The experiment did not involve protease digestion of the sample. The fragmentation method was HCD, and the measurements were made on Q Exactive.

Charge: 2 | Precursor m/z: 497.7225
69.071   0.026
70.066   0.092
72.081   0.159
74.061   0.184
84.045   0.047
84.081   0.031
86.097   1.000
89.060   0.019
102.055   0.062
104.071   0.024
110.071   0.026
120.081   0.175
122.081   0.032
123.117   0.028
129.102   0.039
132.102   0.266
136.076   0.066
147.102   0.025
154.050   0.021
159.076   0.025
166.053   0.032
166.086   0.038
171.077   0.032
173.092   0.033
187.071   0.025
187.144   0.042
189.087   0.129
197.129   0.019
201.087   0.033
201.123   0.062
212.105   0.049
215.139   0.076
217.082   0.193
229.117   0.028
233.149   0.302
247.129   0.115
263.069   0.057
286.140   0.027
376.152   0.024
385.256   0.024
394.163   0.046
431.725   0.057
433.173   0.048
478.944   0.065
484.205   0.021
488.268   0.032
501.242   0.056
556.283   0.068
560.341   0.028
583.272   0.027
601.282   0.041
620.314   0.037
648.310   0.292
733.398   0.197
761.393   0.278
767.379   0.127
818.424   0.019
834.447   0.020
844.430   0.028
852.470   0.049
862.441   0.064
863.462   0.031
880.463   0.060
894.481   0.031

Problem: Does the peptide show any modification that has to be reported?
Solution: Yes. Present: oxidation on M7.

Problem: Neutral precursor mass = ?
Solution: Mass (neutral) 993.430 Da, computed as (m/z − 1.00728) × 2.

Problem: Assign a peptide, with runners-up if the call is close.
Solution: SEVDGLM[+15.9949]DL
Probability correct: 0.95

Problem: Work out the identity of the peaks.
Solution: imm. V (72.081) | imm. E-H2O (84.045) | imm. L/I (86.097) | imm. E (102.055) | y1 (132.102) | a2 (189.087) | b2 (217.082) | y2-H2O (229.117) | y2 (247.129) | internal-DGL (286.140) | y3-H2O (376.152) | y3 (394.163) | internal-DGLM[+15.9949] (433.173) | b6-H2O (583.272) | b6 (601.282)